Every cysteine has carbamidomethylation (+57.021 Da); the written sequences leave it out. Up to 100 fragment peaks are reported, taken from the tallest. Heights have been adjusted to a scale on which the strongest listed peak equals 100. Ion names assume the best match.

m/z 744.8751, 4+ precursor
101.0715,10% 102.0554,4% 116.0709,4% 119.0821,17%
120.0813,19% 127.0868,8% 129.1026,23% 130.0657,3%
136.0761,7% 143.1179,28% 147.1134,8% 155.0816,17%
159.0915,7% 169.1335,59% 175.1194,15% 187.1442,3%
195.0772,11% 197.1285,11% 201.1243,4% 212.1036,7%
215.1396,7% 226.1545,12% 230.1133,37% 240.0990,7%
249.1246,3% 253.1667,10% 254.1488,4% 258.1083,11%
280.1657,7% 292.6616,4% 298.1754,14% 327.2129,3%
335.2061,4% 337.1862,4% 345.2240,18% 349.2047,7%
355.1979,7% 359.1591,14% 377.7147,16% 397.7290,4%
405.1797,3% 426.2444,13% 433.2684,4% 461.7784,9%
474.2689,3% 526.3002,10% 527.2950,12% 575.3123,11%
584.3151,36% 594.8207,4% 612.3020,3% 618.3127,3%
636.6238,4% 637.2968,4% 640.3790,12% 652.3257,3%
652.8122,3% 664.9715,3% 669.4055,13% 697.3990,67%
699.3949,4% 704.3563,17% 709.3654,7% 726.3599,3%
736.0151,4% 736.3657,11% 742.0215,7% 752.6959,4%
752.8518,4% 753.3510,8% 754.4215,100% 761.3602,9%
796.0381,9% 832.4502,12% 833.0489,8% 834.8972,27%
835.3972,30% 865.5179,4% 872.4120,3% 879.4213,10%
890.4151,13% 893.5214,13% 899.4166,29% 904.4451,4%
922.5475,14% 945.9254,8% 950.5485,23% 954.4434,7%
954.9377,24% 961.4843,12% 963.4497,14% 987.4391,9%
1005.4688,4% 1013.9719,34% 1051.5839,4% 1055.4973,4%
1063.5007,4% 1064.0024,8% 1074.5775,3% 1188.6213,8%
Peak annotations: none made
ID: unassigned

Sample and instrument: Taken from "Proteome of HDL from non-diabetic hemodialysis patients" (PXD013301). Sample from Homo sapiens. The sample: material: HDL from plasma; clinical group: hemodialysis, non-diabetic. Protein digestion was performed with trypsin. Spectrometer: Q Exactive.